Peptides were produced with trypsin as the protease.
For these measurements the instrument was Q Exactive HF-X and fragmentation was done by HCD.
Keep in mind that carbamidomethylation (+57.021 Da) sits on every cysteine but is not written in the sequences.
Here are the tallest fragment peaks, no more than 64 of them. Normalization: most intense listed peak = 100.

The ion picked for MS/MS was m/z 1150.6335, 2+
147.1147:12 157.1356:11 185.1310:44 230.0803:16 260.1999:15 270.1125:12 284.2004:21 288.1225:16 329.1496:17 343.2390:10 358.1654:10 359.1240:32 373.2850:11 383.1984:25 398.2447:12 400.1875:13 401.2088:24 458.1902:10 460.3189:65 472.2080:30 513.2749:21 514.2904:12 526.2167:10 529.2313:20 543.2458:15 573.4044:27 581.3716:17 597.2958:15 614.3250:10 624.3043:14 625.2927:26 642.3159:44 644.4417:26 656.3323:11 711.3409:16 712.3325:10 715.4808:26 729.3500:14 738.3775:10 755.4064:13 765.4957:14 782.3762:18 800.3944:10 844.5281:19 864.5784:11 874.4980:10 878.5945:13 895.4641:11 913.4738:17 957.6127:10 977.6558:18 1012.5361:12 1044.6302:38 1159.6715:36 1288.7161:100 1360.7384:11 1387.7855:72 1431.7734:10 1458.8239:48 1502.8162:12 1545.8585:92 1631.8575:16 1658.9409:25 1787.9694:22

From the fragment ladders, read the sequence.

Precursor m/z 1150.6335, charge 2+, neutral mass 2299.252 Da.

y ladder, read from the C-terminal end, beginning with water plus a proton (19.018):
y1 147.1147: +128.0969 = K
y2 260.1999: +113.0852 = L/I
y3 373.2850: +113.0851 = L/I
y4 460.3189: +87.0339 = S
y5 573.4044: +113.0855 = L/I
y6 644.4417: +71.0373 = A
y7 715.4808: +71.0391 = A
y8 844.5281: +129.0473 = E
y9 957.6127: +113.0846 = L/I
y11 1159.6715: +202.0588 = a gap consistent with A + M, or D + S
y12 1288.7161: +129.0446 = E
y13 1387.7855: +99.0694 = V
y14 1458.8239: +71.0384 = A
y15 1545.8585: +87.0346 = S
y16 1658.9409: +113.0824 = L/I
From the final y ion to the full peptide (MH+): 641.32 = an open gap

Beginning at a proton (1.007), read the b ions from the N-terminus:
b2 185.1310: +184.1237 = a gap consistent with A + L/I
b3 284.2004: +99.0694 = V
b4 398.2447: +114.0443 = N
b5 513.2749: +115.0302 = D
b6 642.3159: +129.0410 = E
b7 755.4064: +113.0905 = L/I
b9 913.4738: +158.0674 = a gap consistent with A + S, or G + T
b10 1012.5361: +99.0623 = V

Together the steps give {184.1237}VNDELSAVE{202.0588}LEAALSLLK, with each open stretch written as its mass. Any L could be I.

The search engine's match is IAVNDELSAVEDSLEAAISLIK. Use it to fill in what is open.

The gap of 184.1237 is IA, calculated 184.121.
The gap of 202.0588 is DS, calculated 202.059.
Peptide mass: 2299.216 Da (calculated).

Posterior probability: 99%
Explained peaks: y12 (1288.72), y15 (1545.86), y13 (1387.79), y4 (460.32), y14 (1458.82), b2 (185.13), b6 (642.32), y11 (1159.67), int. NDE (359.12), int. NDEL (472.21), y5 (573.40), b6-NH3 (625.29), y7 (715.48), y6 (644.44), y16 (1658.94), int. ELSA (401.21), b5 (513.27), b3 (284.20), y8 (844.53), b9 (913.47), int. VND (329.15), int. ND (230.08), y2 (260.20), b6-H2O (624.30), int. AVND (400.19), b7 (755.41), b10 (1012.54), b4 (398.24), y1 (147.11), y3 (373.29), b9-H2O (895.46), a2 (157.14), b7-NH3 (738.38), int. VNDE (458.19), a6 (614.33), y9 (957.61), int. DEL (358.17)